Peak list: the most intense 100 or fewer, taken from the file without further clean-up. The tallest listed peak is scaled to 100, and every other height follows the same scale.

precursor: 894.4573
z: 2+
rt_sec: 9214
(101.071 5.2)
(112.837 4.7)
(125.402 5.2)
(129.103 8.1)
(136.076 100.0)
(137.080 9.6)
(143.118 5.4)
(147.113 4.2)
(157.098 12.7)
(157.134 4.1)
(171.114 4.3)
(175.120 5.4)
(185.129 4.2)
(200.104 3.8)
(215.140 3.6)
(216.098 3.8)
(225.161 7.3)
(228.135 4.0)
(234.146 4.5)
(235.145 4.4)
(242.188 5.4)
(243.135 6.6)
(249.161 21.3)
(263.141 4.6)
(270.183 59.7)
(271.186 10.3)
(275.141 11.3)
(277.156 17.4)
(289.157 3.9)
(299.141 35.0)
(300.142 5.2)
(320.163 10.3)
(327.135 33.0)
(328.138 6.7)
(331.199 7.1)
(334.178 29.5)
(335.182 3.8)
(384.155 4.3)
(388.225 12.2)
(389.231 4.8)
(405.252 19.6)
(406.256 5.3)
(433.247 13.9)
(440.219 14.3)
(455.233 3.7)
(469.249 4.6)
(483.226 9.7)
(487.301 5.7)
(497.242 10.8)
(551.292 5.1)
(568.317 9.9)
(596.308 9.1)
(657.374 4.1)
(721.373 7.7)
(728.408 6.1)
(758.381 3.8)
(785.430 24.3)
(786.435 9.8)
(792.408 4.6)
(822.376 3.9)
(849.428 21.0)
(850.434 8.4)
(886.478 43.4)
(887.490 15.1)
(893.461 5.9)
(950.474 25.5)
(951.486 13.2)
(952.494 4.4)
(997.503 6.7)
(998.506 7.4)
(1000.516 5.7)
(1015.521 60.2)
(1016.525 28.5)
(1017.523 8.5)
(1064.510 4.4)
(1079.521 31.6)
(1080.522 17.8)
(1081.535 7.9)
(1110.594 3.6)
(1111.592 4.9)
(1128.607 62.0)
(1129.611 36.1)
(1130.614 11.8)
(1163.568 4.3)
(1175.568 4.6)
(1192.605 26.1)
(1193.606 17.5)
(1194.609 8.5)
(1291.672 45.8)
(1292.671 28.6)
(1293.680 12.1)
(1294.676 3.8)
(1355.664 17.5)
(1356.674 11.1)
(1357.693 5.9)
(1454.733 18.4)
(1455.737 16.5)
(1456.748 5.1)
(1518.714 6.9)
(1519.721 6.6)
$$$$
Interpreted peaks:
136.076  imm(Y)
1128.607  y11-CH4SO
1015.521  y10-CH4SO
270.183  b3
1291.672  y12-CH4SO
886.478  y9-CH4SO
1129.611  y11-CH4SO M+1
1079.521  y10
334.178  int(GIY)
1292.671  y12-CH4SO M+1
1016.525  y10-CH4SO M+1
1192.605  y11
950.474  y9
785.430  y8-CH4SO
849.428  y8
405.252  a4
1454.733  y13-CH4SO
1080.522  y10 M+1
1193.606  y11 M+1
1355.664  y12
1455.737  y13-CH4SO M+1
440.219  int(IYY)
433.247  b4
157.098  b2
1293.680  y12-CH4SO M+2
1130.614  y11-CH4SO M+2
1356.674  y12 M+1
497.242  int(GIYY)
271.186  b3 M+1
568.317  a5
786.435  y8-CH4SO M+1
137.080  imm(Y) M+1
596.308  b5
1017.523  y10-CH4SO M+2
1194.609  y11 M+2
850.434  y8 M+1
129.103  a2
1081.535  y10 M+2
721.373  y6
331.199  y3
728.408  y7-CH4SO
487.301  y4
242.188  a3
406.256  a4 M+1
1456.748  y13-CH4SO M+2
1175.568  y11-NH3
792.408  y7
234.146  y2
147.113  y1
657.374  y6-CH4SO
216.098  int(GAS)
335.182  int(GIY) M+1
1294.676  y12-CH4SO M+3
ID: VGIYYLETGASM[Oxidation]RPSK, 99%
Elemental formula: C79H126N20O25S
Calculated mass: 1786.8924 Da
Mass error: +4.3 ppm
Share of listed intensity explained: 73%
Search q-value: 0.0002
Neutral mass: 1786.900 Da
Stretches of unproven order: V1-G2, S11-M12

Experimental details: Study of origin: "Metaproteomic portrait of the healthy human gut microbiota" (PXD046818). Conditions of this sample: organism: human gut metagenome; material: feces; clinical group: healthy. The digesting enzyme was trypsin. Instrument = orbitrap; fragmentation = HCD.